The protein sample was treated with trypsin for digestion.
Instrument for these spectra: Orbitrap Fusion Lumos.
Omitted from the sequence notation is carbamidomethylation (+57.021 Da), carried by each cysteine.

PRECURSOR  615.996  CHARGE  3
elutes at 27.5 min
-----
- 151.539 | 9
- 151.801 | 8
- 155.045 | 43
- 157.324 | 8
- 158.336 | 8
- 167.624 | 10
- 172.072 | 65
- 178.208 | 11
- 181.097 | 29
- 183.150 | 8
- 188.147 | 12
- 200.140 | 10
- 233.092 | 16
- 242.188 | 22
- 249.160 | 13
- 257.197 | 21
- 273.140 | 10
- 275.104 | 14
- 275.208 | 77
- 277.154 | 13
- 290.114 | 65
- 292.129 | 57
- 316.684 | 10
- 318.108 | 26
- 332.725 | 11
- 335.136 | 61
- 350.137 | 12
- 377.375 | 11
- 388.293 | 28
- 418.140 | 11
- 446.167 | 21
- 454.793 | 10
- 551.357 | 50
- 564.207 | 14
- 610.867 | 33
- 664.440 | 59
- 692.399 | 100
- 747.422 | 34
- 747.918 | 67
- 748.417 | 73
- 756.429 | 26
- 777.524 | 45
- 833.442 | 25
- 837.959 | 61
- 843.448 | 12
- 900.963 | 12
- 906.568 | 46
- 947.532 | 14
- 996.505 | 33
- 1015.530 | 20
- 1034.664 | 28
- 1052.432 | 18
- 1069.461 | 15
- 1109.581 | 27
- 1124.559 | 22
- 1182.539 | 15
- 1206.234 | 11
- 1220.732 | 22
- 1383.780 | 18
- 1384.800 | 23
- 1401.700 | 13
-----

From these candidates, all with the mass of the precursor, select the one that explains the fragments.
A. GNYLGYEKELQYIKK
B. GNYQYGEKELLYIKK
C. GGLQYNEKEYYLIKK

Choose B, GNYQYGEKELLYIKK.

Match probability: 99%
Peak assignments: 155.05 -> b2-NH3, 172.07 -> b2, 242.19 -> int. IK, 249.16 -> int. LY-CO, 257.20 -> y2-H2O, 275.21 -> y2, 277.15 -> int. LY, 292.13 -> int. YQ, 318.11 -> b3-NH3, 332.73 -> y5²⁺, 335.14 -> b3, 350.14 -> int. YGE, 388.29 -> y3, 446.17 -> b4-NH3, 551.36 -> y4, 610.87 -> y10²⁺, 664.44 -> y5, 692.40 -> y11²⁺, 747.42 -> y12-H2O²⁺, 747.92 -> y12-NH3²⁺, 748.42 -> y12-NH3²⁺+i, 756.43 -> y12²⁺, 777.52 -> y6, 837.96 -> y13²⁺, 906.57 -> y7, 1034.66 -> y8, 1052.43 -> b9-NH3, 1069.46 -> b9, 1182.54 -> b10, 1220.73 -> y10, 1383.78 -> y11